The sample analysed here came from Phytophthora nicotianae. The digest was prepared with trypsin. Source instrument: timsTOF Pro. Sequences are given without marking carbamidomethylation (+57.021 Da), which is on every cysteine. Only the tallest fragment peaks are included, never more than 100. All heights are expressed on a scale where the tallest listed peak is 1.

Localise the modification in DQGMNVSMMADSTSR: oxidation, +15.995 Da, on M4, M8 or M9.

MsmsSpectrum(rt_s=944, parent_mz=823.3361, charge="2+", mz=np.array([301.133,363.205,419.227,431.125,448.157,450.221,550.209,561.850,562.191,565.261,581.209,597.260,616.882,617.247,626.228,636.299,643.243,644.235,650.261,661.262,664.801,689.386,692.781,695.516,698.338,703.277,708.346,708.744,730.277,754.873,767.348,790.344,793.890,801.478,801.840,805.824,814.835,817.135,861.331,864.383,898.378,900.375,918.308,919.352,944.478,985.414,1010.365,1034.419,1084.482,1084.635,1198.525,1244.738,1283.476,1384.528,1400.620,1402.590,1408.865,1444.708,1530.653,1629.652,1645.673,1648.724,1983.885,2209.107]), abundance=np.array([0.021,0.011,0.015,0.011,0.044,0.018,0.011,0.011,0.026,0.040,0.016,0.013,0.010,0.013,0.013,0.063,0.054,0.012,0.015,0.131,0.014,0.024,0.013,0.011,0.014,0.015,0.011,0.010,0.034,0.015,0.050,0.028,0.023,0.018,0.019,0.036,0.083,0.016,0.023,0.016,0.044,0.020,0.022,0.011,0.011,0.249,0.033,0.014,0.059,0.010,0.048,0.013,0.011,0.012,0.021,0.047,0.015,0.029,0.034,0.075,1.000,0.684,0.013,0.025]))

Compatible with b6 at 661.262, y9 at 985.414 and y10 at 1084.482: M4. Not compatible: M8. b6 at 661.262, y9 at 985.414 and y10 at 1084.482 will fit M4 but will not fit M9. Localized to M4: DQGM[Oxidation]NVSMMADSTSR.

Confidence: 99%
Annotation: 363.205: y3, 431.125: b4-NH3, 448.157: b4, 562.191: b5, 565.261: y5, 636.299: y6, 643.243: b6-H2O, 644.235: b6-NH3, 661.262: b6, 692.781: y13-H2O 2+, 730.277: b7-H2O, 767.348: y7, 814.835: parent-NH3 2+, 861.331: b8-H2O, 898.378: y8, 985.414: y9, 1010.365: b9, 1084.482: y10, 1198.525: y11, 1283.476: b12, 1384.528: b13, 1402.590: y13, 1530.653: y14, 1645.673: parent